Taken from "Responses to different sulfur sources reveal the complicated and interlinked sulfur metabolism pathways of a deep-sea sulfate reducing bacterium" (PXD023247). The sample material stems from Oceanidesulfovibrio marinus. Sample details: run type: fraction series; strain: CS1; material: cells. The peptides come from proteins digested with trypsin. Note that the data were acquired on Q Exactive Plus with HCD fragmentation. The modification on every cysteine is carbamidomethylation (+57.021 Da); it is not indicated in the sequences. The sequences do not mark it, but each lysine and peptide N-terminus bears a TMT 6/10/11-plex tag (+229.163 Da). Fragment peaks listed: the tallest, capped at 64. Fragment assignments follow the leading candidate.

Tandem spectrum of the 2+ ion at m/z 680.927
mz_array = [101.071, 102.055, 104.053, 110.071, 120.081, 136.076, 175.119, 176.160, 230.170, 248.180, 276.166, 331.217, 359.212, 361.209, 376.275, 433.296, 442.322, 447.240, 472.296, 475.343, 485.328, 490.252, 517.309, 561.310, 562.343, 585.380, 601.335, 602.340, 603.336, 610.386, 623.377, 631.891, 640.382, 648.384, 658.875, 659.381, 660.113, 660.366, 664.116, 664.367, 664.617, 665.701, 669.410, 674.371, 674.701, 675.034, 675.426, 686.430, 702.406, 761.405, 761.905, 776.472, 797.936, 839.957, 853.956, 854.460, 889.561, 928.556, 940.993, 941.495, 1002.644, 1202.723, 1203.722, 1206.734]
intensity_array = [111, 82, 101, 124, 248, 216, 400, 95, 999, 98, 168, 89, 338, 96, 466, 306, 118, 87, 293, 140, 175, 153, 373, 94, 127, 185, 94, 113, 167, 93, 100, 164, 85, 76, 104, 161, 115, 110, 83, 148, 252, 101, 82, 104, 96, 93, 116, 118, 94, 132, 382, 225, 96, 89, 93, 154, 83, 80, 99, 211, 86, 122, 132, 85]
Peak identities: 376.275 is y1; 433.296 is y2; 562.343 is y3; 675.426 is y4; 776.472 is y5; 889.561 is y6; 1002.644 is y7; 359.212 is b1; 472.296 is b2; 585.380 is b3; 686.430 is b4; 928.556 is b6; 331.217 is a1; 102.055 is immonium E; 230.170 is cleaved tag
Assignment: ELITLEGK 0.99
Modifications: only the fixed ones
Chemical formula: C56[13C]8H111N11[15N]2O18
Theoretical neutral mass: 1359.8379 Da
Matched intensity: 34%
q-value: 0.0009
From protein: DUF2156 domain-containing protein (DQK91_00565, A0A6P1ZKI3)
Location: 135-142
Organism: Oceanidesulfovibrio marinus
Cleavage: one end was not made by the enzyme
Residues the ladder does not order: none